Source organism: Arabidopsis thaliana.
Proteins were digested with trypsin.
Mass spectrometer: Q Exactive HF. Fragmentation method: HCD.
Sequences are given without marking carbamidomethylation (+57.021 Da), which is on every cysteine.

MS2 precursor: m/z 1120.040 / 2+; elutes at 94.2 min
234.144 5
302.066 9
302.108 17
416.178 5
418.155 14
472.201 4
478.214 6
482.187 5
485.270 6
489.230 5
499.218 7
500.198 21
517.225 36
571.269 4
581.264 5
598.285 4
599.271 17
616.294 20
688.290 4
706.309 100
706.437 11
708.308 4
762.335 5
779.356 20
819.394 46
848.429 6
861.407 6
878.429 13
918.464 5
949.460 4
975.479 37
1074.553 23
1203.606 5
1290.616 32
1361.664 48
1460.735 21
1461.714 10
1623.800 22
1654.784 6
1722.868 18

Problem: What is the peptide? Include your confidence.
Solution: TSDNVVYVASEVGVLPMDESK (almost certain, 99%)

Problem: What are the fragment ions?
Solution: y2 234.144 | int(SDNV) 416.178 | b4 418.155 | y4 478.214 | a5 489.230 | b5-H2O 499.218 | b5-NH3 500.198 | b5 517.225 | b6-H2O 598.285 | b6-NH3 599.271 | b6 616.294 | y6-H2O 688.290 | y6 706.309 | b7-NH3 762.335 | b7 779.356 | y7 819.394 | b8-NH3 861.407 | b8 878.429 | y8 918.464 | b9 949.460 | y9 975.479 | y10 1074.553 | y11 1203.606 | y12 1290.616 | y13 1361.664 | y14 1460.735 | y15 1623.800 | y16 1722.868

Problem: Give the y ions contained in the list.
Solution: y2, y4, y6, y7, y8, y9, y10, y11, y12, y13, y14, y15 and y16.